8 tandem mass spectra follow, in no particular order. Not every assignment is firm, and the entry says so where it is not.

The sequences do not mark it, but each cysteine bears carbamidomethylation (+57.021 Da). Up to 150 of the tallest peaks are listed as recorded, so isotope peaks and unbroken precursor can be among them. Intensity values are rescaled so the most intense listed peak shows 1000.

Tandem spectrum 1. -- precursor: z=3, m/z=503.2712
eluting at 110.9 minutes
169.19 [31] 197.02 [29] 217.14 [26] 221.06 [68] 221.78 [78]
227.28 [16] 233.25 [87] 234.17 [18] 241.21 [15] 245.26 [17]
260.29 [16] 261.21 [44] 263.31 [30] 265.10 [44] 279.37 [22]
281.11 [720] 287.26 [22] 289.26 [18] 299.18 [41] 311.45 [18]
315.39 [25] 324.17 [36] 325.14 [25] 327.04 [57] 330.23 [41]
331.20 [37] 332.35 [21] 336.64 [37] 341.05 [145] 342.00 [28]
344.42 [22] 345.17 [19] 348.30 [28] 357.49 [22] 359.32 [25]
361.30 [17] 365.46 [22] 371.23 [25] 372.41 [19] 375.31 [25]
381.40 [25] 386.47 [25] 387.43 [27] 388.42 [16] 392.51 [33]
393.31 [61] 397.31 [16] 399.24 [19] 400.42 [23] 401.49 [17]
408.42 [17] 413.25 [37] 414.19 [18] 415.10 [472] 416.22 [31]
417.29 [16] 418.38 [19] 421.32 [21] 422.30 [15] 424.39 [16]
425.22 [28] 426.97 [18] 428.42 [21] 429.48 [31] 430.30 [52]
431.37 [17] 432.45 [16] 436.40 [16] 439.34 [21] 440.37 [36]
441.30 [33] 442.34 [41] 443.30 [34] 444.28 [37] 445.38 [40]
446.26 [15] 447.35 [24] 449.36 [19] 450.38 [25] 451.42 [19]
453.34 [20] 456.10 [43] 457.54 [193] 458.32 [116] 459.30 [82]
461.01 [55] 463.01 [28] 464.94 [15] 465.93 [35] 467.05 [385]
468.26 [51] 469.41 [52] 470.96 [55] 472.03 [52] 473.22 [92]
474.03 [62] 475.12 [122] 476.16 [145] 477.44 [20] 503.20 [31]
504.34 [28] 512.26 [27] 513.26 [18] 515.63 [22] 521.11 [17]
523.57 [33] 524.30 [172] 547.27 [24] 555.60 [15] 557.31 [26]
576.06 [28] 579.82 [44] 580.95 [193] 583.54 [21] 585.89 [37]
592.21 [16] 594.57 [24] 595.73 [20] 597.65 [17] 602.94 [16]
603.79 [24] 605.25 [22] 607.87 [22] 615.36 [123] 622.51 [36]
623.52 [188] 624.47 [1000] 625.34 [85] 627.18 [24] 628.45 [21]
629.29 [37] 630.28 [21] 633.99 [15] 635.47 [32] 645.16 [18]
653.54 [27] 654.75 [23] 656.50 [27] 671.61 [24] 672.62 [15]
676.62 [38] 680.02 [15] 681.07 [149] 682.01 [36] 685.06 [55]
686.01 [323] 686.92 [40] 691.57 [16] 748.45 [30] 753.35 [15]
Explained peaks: y3 = 442.34 | y4 = 557.31 | y7^2+ = 467.05 | y8^2+ = 524.30 | y9^2+ = 580.95 | y10^2+ = 624.47 | y11^2+ = 681.07 | b2 = 261.21 | b8^2+ = 476.16 | y10-18^2+ = 615.36 | a2 = 233.25
Possible sequences:
1) M(ox)LSLDFLDDVR(+6)R(+6) | firm
Intensity explained: 28%; Precursor neutral mass: 1506.792 Da; Stretches of unproven order: F6-D8, V10-R12

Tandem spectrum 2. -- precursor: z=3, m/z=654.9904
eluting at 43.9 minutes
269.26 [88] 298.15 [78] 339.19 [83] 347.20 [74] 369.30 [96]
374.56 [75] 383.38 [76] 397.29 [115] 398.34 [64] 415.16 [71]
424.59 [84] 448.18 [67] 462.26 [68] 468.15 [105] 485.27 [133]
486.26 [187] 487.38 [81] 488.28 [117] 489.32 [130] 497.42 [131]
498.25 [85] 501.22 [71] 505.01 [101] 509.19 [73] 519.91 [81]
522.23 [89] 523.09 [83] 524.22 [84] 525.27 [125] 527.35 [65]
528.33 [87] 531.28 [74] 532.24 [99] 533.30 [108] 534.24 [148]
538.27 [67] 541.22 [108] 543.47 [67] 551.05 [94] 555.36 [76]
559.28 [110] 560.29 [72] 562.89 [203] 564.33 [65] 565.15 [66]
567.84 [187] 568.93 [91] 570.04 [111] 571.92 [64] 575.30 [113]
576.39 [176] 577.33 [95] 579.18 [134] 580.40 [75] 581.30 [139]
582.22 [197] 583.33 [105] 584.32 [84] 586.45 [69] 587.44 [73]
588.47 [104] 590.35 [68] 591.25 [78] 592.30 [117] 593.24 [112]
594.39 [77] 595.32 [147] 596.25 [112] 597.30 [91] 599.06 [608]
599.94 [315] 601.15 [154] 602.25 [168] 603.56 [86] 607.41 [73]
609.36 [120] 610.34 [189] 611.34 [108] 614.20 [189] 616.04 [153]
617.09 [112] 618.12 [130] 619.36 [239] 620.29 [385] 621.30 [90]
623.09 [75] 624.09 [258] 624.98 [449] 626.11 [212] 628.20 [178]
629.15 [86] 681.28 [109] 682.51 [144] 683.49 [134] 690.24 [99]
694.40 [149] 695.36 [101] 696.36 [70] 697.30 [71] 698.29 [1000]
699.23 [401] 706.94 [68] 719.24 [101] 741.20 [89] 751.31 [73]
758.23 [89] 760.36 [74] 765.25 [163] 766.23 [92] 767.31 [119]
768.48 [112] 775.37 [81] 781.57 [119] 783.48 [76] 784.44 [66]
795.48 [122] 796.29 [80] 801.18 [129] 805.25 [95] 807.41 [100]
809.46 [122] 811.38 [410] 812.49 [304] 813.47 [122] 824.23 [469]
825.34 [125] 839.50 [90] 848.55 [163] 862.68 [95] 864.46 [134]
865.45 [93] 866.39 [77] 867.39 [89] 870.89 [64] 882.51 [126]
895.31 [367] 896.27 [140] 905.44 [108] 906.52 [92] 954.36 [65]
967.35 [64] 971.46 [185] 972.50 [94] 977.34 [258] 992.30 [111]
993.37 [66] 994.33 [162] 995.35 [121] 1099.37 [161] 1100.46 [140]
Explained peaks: y2 = 269.26 | y4 = 485.27 | y5 = 599.06 | y6 = 698.29 | y7 = 811.38 | y8 = 971.46 | y10 = 1099.37 | b3 = 339.19 | b7 = 765.25 | b8 = 864.46 | b10 = 992.30 | b15^2+ = 783.48 | y8-17 = 954.36 | y6 isotope = 699.23 | b7 isotope = 766.23 | b8 isotope = 865.45 | y8 isotope = 972.50 | b10 isotope = 993.37 | y10 isotope = 1100.46
Possible sequences:
1) SK(+8)DPNSQVGACIVNSENK(+8) | firm
Intensity explained: 21%; Precursor neutral mass: 1961.949 Da; Stretches of unproven order: S1-D3, P4-Q7, G9-A10, N17-K18

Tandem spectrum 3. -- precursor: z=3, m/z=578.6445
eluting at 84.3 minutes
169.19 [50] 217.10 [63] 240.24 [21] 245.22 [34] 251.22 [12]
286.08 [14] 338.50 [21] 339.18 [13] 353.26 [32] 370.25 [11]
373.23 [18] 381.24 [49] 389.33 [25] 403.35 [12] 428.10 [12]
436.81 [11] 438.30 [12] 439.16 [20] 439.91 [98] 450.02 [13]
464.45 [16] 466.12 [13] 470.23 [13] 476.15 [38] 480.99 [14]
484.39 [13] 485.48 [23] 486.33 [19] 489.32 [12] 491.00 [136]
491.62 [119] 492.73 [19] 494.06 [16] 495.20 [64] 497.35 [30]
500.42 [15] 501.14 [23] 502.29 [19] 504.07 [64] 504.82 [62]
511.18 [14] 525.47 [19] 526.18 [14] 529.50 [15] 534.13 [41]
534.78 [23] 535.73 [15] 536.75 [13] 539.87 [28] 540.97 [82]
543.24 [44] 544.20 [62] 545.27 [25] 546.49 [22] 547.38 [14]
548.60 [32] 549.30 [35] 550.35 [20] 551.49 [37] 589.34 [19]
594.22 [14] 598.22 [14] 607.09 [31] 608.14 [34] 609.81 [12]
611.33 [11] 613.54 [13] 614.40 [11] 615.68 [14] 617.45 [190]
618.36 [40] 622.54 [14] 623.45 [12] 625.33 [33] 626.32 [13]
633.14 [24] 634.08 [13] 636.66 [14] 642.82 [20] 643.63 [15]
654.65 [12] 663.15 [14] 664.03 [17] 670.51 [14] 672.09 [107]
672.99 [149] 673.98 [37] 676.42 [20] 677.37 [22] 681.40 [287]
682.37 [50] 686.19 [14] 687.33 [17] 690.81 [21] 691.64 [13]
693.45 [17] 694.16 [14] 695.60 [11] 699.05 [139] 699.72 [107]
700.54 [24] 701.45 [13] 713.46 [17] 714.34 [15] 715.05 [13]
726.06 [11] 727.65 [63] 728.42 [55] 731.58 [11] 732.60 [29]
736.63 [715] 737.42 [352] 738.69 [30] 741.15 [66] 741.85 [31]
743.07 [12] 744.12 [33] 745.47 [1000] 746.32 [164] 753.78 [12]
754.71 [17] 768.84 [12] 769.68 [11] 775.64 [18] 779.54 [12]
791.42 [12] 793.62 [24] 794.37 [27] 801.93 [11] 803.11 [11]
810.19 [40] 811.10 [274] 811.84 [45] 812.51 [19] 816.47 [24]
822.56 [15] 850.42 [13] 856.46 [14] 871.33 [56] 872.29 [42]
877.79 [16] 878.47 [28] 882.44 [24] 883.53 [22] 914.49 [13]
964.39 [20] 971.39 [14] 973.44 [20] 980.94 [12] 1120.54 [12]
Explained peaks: y3 = 381.24 | y4 = 544.20 | y7 = 878.47 | y7^2+ = 439.91 | y10^2+ = 617.45 | y11^2+ = 681.40 | y12^2+ = 745.47 | y13^2+ = 811.10 | y13^3+ = 540.97 | b2 = 245.22 | b4 = 501.14 | b11^2+ = 677.37 | y12-18^2+ = 736.63 | a2 = 217.10 | y12-18^3+ or y12-17^3+ = 491.62 | y4 isotope = 545.27
Possible sequences:
1) LMQQLLESDK(+4)YAER(+6) | firm
Intensity explained: 44%; Precursor neutral mass: 1732.912 Da; Stretches of unproven order: L5-E7, S8-K10, A12-R14

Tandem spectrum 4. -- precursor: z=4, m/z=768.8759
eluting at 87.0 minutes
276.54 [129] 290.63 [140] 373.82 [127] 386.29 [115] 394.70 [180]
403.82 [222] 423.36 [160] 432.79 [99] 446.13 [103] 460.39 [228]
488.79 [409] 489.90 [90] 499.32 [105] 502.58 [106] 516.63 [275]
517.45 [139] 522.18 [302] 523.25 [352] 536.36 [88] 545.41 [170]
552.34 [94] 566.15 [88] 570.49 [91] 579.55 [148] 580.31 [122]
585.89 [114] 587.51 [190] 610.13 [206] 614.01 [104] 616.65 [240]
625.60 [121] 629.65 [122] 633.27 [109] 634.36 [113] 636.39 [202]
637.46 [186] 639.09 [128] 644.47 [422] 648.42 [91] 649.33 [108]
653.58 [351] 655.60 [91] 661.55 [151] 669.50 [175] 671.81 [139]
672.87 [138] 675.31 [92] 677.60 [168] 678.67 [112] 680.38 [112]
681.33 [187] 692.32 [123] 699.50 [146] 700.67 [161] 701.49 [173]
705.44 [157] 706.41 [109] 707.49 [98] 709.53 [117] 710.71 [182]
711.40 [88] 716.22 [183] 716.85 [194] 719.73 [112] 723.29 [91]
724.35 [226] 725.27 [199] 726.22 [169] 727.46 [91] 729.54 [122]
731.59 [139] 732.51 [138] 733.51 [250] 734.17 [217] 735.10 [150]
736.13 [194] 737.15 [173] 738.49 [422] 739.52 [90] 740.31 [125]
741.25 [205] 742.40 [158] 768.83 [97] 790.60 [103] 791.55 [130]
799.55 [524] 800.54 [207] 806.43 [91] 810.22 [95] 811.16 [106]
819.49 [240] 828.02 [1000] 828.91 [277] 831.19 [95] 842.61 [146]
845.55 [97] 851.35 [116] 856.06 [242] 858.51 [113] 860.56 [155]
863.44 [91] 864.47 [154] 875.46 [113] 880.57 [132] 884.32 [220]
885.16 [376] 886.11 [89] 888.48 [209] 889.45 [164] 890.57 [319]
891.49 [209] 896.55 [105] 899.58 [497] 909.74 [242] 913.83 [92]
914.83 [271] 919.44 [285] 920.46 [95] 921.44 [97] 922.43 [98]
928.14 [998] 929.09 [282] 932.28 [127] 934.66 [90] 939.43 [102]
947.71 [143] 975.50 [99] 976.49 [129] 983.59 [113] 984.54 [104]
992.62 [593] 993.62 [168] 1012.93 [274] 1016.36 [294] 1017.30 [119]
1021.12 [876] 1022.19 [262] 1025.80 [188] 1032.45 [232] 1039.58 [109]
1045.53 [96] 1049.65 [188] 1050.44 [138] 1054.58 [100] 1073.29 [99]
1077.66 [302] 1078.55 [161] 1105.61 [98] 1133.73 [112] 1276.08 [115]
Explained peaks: no assignments
Possible sequences: none found
Precursor neutral mass: 3071.474 Da

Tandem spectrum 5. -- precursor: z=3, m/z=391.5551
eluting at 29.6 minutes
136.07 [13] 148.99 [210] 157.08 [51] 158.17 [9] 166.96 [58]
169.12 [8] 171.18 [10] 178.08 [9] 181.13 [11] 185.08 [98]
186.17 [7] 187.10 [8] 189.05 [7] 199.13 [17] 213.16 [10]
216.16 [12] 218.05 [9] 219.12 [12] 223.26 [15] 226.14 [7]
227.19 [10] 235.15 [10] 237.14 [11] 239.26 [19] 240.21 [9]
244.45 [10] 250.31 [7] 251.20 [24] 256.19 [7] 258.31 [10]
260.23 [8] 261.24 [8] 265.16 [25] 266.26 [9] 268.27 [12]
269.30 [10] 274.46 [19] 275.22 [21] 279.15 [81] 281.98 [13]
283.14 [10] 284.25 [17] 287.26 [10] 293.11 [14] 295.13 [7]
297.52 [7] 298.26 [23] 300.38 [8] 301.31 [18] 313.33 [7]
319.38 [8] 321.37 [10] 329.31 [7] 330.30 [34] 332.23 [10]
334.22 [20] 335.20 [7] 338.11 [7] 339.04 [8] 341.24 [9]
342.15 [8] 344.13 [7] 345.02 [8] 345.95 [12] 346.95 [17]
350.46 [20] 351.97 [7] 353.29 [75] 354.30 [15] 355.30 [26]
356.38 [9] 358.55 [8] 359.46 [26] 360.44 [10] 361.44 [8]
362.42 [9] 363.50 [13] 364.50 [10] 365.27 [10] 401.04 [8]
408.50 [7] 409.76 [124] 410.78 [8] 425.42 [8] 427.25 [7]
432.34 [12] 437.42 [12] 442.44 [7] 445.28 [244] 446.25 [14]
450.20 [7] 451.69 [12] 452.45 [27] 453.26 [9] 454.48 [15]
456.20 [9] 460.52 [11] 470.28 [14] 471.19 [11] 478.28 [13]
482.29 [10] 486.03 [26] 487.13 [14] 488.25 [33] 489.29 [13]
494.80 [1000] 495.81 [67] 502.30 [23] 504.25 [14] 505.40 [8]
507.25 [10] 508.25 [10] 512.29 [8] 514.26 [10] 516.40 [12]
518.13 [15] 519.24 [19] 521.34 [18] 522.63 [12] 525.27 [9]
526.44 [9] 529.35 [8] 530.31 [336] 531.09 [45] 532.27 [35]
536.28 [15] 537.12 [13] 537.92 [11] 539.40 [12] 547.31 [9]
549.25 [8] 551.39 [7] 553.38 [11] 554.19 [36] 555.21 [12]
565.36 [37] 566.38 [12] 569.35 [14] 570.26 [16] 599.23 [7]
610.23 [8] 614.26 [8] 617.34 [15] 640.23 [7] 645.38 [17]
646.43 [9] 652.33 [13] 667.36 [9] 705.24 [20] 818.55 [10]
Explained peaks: y6 = 705.24 | y6^2+ = 353.29 | y7^2+ = 409.76 | y8^2+ = 445.28 | y9^2+ = 494.80 | y9^3+ = 330.30 | y10^2+ = 530.31 | b2 = 185.08 | b4 = 355.30 | y4-17 = 502.30 | a2 = 157.08 | b4 isotope = 356.38
Possible sequences:
1) IAVALGENHSR(+6) | firm
Intensity explained: 49%; Precursor neutral mass: 1171.643 Da; Stretches of unproven order: G6-R11

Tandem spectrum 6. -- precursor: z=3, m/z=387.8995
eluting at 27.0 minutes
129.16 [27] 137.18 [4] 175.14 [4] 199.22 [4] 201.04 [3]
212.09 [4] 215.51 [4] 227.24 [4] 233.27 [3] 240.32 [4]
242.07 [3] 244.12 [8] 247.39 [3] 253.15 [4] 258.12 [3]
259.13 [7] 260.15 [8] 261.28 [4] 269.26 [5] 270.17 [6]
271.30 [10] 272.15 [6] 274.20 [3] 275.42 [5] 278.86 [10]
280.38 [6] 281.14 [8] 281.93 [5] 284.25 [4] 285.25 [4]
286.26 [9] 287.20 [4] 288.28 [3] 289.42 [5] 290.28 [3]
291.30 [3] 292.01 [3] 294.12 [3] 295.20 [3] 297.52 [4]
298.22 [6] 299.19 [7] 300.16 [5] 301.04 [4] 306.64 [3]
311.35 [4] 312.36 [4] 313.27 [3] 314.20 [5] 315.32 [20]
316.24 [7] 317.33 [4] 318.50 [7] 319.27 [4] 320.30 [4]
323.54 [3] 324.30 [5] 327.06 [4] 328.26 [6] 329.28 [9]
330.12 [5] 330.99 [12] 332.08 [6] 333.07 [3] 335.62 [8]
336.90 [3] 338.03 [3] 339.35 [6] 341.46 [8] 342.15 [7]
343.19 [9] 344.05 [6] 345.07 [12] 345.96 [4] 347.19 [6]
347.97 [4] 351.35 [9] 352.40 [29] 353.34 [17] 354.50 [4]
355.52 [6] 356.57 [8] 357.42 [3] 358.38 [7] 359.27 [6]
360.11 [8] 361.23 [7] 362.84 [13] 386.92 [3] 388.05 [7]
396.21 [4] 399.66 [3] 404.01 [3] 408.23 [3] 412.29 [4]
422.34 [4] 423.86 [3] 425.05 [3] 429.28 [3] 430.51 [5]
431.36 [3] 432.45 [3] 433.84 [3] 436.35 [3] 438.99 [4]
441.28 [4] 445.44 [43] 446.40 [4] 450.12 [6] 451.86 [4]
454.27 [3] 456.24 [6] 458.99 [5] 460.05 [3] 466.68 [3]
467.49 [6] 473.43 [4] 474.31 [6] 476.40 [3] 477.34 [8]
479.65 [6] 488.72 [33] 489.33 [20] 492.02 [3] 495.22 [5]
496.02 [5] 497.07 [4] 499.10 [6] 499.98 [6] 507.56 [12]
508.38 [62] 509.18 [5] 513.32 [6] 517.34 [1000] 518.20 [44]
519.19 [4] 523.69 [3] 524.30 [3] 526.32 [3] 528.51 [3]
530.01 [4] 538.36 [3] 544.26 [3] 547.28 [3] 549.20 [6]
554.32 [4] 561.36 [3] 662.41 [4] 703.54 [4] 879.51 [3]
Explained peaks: y6^2+ = 352.40 | y8^2+ = 445.44 | y9^2+ = 488.72 | y10^2+ = 517.34 | b2 = 129.16 | y10-18^2+ = 508.38
Possible sequences:
1) GAGSGELK(+8)VTVK(+8) | good
Intensity explained: 60%; Precursor neutral mass: 1160.677 Da; Stretches of unproven order: G1-A2, G5-E6, L7-K12

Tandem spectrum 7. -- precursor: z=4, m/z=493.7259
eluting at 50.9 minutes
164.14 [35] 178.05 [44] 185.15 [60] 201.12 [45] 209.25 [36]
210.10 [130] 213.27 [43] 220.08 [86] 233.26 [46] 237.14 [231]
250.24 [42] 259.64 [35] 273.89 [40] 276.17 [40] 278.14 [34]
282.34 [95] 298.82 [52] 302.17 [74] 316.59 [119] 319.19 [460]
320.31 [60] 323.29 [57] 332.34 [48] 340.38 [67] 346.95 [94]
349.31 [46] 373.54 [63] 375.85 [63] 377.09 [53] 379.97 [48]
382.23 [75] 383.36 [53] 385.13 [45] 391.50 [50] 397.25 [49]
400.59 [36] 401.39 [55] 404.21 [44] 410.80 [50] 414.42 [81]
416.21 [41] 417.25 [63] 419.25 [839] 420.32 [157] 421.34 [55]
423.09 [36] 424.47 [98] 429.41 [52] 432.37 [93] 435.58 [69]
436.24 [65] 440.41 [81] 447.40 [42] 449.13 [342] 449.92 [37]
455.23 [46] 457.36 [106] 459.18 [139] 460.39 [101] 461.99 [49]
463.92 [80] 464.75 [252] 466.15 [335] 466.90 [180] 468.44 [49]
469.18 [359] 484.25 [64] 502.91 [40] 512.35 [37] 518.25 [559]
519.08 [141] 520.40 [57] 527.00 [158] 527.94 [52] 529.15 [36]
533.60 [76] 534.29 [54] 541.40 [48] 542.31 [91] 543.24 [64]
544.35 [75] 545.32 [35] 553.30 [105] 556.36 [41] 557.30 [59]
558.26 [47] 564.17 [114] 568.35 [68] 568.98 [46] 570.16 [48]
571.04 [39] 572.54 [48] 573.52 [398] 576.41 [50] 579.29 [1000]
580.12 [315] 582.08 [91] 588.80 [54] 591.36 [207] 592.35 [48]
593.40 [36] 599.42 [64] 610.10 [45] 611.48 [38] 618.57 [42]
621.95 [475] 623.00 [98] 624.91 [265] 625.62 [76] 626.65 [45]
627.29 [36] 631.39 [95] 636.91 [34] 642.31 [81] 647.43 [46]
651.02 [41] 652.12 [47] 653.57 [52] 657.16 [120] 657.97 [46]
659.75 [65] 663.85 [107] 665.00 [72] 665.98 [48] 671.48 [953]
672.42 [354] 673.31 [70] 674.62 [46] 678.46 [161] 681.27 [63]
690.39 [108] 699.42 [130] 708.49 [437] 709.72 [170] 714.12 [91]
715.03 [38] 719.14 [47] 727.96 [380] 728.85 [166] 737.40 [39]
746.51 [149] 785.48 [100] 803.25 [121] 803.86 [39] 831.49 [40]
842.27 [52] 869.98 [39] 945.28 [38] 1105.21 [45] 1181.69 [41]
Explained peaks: y2 = 282.34 | y3 = 419.25 | y3^2+ = 210.10 | y4 = 518.25 | y5 = 631.39 | y6 = 746.51 | y10 = 1181.69 | y10^2+ = 591.36 | y11^3+ = 440.41 | y12^2+ = 708.49 | y14^3+ = 579.29 | b2 = 237.14 | b3 = 397.25 | b4 = 557.30 | b11^2+ = 671.48 | b12^2+ = 727.96 | y12-18^2+ = 699.42 | y3 isotope = 420.32 | y4 isotope = 519.08
Possible sequences:
1) VHCCPHGAFCDLVHTR(+6) | firm
Intensity explained: 34%; Precursor neutral mass: 1970.874 Da; Stretches of unproven order: V1-H2, G7-C10, T15-R16

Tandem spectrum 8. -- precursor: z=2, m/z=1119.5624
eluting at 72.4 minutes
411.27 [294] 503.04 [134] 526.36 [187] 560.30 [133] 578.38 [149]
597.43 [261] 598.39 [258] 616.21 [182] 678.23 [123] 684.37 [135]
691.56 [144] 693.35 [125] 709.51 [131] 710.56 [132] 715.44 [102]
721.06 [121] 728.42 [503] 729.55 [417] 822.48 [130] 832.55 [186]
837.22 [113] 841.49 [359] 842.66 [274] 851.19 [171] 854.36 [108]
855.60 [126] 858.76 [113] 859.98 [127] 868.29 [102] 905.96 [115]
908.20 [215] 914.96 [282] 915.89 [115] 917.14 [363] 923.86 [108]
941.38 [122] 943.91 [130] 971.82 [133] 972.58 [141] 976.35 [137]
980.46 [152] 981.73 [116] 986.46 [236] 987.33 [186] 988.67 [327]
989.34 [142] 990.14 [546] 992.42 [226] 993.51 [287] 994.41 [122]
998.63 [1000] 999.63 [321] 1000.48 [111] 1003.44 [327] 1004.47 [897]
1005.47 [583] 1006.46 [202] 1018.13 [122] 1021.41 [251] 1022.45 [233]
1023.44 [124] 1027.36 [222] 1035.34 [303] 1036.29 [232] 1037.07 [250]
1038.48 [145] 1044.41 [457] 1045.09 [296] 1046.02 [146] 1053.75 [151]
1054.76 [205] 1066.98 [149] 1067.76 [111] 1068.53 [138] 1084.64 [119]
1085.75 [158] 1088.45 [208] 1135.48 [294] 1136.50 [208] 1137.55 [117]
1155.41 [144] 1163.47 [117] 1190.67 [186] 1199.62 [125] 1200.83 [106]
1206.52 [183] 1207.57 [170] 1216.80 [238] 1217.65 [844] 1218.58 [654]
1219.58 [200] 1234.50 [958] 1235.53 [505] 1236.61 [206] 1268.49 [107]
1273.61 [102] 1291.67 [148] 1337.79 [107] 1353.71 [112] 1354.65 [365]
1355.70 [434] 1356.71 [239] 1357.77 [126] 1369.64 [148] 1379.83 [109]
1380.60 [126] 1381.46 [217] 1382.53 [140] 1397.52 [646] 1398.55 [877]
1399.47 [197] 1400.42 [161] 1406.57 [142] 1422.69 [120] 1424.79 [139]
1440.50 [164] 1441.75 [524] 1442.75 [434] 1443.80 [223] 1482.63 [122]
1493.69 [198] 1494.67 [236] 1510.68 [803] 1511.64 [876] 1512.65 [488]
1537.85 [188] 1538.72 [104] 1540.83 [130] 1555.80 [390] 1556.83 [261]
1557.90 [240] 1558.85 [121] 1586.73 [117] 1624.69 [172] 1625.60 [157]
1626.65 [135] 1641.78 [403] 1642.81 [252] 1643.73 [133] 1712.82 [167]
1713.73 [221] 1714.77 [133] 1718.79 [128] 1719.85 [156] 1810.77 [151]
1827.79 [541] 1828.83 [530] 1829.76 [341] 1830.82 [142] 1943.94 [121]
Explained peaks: y3 = 411.27 | y4 = 526.36 | y5 = 597.43 | y6 = 728.42 | y7 = 841.49 | y8 = 1004.47 | y10 = 1217.65 | y11 = 1354.65 | y12 = 1441.75 | y13 = 1555.80 | y14 = 1718.79 | y14^2+ = 859.98 | y15^2+ = 917.14 | y16^2+ = 998.63 | b8 = 1021.41 | b9 = 1135.48 | b10 = 1234.50 | b11 = 1397.52 | b12 = 1510.68 | b13 = 1641.78 | b14 = 1712.82 | b15 = 1827.79 | y10-18 = 1199.62 | b8-18 = 1003.44 | b11-17 = 1380.60 | b12-17 = 1493.69 | b13-17 = 1624.69 | b15-17 = 1810.77 | a8 = 993.51 | y8 isotope = 1005.47 | b9 isotope = 1136.50 | y10 isotope = 1218.58 | b10 isotope = 1235.53 | y12 isotope = 1442.75 | b12 isotope = 1511.64 | y13 isotope = 1556.83 | b13-17 isotope = 1625.60 | b13 isotope = 1642.81 | b14 isotope = 1713.73 | y14 isotope = 1719.85 | b15 isotope = 1828.83
Possible sequences:
1) LEYNYNSHNVYIMADK(+4)QK(+4) | firm
Intensity explained: 45%; Precursor neutral mass: 2237.110 Da; Stretches of unproven order: L1-E2, K16-K18

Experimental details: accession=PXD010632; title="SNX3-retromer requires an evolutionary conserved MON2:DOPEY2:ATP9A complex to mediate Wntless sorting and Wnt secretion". The sample analysed here came from Homo sapiens. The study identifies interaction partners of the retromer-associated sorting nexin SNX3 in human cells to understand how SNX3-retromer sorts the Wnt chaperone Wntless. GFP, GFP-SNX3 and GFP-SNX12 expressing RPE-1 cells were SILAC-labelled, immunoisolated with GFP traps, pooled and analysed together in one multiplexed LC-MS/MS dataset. The sample: strain: RPE-1; material: cell lysate; extract: GFP nanotrap immunoprecipitation; silac channels: GFP (light), GFP-SNX3 (medium), GFP-SNX12 (heavy). Proteolysis: trypsin. Recorded with CID fragmentation (instrument: LTQ Orbitrap Velos). Fragment tolerance: 0.5 m/z.